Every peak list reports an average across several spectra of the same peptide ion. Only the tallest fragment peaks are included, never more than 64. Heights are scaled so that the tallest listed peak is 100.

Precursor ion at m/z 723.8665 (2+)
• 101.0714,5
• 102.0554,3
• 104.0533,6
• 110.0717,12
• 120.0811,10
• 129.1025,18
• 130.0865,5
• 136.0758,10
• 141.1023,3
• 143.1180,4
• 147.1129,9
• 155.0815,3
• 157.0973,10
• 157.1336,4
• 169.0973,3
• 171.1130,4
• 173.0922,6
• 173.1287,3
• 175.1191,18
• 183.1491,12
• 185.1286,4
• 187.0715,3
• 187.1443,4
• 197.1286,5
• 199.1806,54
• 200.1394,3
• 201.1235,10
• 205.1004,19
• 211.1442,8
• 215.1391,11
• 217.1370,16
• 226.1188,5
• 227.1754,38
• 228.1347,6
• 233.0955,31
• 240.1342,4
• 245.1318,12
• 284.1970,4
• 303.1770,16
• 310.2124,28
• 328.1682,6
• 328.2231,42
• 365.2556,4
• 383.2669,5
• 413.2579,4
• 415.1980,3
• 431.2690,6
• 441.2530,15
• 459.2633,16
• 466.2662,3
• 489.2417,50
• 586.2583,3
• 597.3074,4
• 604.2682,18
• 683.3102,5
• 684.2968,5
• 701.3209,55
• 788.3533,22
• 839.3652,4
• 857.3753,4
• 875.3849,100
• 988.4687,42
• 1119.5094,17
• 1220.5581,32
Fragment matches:
ion	m/z
imm(Q)	101.07
imm(E)	102.06
imm(M)	104.05
internal-IS-CO	173.13
y1	175.12
internal-GE	187.07
internal-IT-CO	187.14
internal-IT-H2O	197.13
a2	199.18
internal-IS	201.12
internal-TM-CO	205.10
internal-IT	215.14
internal-MI-CO	217.14
b2	227.18
internal-TM	233.10
internal-MI	245.13
y2	303.18
b3-H2O	310.21
b3	328.22
y3-NH3	415.20
a4	431.27
b4-H2O	441.25
b4	459.26
y4	489.24
y5-H2O	586.26
y5	604.27
y6-H2O	683.31
y6-NH3	684.30
y6	701.32
y7	788.35
y8-H2O	857.38
y8	875.38
y9	988.47
y10	1119.51
y11	1220.56
Peptide: LITMISSPN(deam)GEQR
Estimated probability: 99%
Next best: none close
Modifications: deamidation on N9 | Chemical formula: C60H103N17O22S | Calculated monoisotopic mass: 1445.7184 Da | Bond coverage: 10 of 12 | Protein: Penicillin-binding protein 1B (mrcB, P02919) | Location: 201-213 | Taxon: Escherichia coli

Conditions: Species of origin: Escherichia coli. MS2 fragmentation method: HCD.